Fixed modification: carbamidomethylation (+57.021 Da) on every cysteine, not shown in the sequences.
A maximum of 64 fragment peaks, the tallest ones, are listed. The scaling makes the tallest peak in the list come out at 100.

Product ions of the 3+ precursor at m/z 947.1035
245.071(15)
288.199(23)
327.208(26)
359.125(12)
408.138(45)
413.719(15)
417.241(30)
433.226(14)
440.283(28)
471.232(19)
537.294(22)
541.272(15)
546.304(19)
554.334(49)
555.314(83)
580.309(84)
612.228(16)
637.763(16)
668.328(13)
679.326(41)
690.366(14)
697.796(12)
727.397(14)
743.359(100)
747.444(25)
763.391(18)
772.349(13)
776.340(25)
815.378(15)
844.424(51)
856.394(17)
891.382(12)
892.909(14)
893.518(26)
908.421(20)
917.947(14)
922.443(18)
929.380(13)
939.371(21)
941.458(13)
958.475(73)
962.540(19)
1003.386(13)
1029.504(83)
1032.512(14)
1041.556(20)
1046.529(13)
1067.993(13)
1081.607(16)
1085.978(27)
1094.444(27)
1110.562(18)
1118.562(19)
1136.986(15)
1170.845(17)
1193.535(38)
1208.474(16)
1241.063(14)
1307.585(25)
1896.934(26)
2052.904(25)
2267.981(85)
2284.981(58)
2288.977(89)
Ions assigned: y2 288.20 | y3 417.24 | y4 580.31 | y5 743.36 | y6 844.42 | y7 958.48 | y8 1029.50 | y10 1307.59 | b3 327.21 | b4 440.28 | b5 554.33 | b8 893.52 | y17-H2O++ 1085.98 | y18-H2O 2267.98 | b5-NH3 537.29 | b7-NH3 747.44 | b9-H2O 962.54 | YED internal 408.14
Ranked matches:
1) VNIINPIESEMYEDYANTYYELR (confidence 99%)
Chemical formula: C127H187N29O43S
Calculated monoisotopic mass: 2838.3058 Da
Mass error: -6.0 ppm
Explained intensity: 46%
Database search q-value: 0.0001
Measured neutral mass: 2838.289 Da

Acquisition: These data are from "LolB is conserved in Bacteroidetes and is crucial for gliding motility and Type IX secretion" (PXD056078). Sample organism: Flavobacterium johnsoniae. The proteins were cleaved with trypsin. Spectra were acquired on timsTOF Pro.